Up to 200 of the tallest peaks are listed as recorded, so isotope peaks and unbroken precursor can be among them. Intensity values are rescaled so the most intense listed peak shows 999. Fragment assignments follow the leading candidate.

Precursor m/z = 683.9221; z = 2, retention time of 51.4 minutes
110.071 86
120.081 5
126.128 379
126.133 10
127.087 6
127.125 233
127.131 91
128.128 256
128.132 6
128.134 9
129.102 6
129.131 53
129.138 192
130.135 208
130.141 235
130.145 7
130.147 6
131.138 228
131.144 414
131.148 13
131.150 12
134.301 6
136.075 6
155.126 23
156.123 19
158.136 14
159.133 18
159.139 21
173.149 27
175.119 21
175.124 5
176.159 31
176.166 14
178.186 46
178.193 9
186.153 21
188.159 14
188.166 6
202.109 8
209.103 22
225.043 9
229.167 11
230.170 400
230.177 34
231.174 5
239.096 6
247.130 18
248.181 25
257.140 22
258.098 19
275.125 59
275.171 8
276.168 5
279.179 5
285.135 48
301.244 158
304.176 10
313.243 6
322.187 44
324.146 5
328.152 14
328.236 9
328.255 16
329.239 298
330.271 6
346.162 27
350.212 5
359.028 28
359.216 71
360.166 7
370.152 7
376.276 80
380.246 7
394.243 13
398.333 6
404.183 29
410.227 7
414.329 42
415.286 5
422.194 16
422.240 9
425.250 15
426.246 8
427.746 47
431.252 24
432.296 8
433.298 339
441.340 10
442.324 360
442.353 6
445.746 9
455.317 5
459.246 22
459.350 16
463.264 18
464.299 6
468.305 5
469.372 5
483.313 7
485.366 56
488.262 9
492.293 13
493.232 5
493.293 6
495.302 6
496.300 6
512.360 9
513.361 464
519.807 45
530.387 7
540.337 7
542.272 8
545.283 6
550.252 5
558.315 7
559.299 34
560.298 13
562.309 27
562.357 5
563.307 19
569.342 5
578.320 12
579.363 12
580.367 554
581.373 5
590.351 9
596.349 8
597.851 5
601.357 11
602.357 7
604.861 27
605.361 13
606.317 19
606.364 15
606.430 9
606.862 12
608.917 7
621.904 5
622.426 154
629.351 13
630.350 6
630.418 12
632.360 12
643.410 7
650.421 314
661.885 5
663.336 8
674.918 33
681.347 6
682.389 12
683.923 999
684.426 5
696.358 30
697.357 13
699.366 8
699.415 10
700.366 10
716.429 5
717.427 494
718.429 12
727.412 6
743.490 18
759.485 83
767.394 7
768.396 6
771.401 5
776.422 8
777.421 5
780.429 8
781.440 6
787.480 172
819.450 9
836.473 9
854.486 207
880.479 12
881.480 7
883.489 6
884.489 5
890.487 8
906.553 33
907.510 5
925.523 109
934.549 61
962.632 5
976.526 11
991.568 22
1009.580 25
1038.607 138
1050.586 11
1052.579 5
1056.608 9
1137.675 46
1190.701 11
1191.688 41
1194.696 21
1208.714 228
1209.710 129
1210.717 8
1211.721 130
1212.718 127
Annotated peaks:
y1	376.276
y2	433.298
y3	580.367
y4	717.427
y4++	359.216
b4	650.421
b5	787.480
b5++	394.243
b6	934.549
b7	991.568
y2-H2O	415.286
y3-H2O	562.357
y4-H2O	699.415
a4	622.426
a5	759.485
a6	906.553
p-H2O++	674.918
p++	683.923
immonium H	110.071
immonium F	120.081
intact tag	230.170
reporter ion	126.128
reporter ion	126.133
reporter ion	127.125
reporter ion	127.131
reporter ion	128.128
reporter ion	128.132
reporter ion	128.134
reporter ion	129.131
reporter ion	129.138
reporter ion	130.135
reporter ion	130.141
reporter ion	130.145
reporter ion	130.147
reporter ion	131.138
reporter ion	131.144
reporter ion	131.148
reporter ion	131.150
intact tag iso1	231.174
y3 iso1	581.373
p++ iso1	684.426
y4 iso1	718.429
Candidate: (tmt)-AHVLHFGK(tmt) - fair, 65%
Neutral mass: 1365.830 Da

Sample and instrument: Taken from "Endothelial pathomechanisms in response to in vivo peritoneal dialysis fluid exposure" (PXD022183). Biological source: Homo sapiens. Micro-dissected arteriolar rings lysed in urea/thiourea/CHAPS buffer, FASP tryptic digestion, TMT 10-plex labelling, pooled, high-pH reverse-phase offline fractionation, low-pH nano-LC-MS/MS with data-dependent top-15 HCD on Orbitrap. The peptides result from digestion with trypsin. Instrument used: Q Exactive. Fragmentation used: HCD.